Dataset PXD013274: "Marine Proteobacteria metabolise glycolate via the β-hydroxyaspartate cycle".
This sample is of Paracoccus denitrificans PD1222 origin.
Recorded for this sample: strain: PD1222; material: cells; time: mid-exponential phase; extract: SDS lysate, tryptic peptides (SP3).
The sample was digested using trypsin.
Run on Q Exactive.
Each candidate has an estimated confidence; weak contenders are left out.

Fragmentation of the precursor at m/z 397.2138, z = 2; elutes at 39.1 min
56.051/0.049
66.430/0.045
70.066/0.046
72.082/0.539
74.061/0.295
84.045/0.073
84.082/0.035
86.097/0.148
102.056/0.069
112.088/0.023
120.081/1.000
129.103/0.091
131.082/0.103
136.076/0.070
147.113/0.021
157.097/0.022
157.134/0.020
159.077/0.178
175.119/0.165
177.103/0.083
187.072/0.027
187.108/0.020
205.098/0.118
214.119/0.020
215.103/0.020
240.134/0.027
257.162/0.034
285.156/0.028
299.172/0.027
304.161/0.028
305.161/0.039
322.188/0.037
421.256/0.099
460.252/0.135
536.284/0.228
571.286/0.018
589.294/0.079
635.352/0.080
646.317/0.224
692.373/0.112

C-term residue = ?
R, arginine.

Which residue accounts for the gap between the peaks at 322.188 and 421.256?
gap=99.068; residue=valine (V); residue mass=99.068

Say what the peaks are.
[(175.12, "y1 +R"), (322.19, "y2 +F"), (421.26, "y3 +V"), (536.28, "y4 +D"), (635.35, "y5 +V"), (692.37, "y6 +G"), (159.08, "b2 +TG"), (305.16, "y2-NH3"), (240.13, "b3-H2O"), (74.06, "a1"), (131.08, "a2"), (129.10, "GV-CO internal"), (157.10, "GV internal"), (187.11, "VD-CO internal"), (215.10, "VD internal"), (72.08, "Imm-V"), (112.09, "Imm-R-NH3"), (120.08, "Imm-F")]

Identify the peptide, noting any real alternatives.
TGVDVFR, probability 99%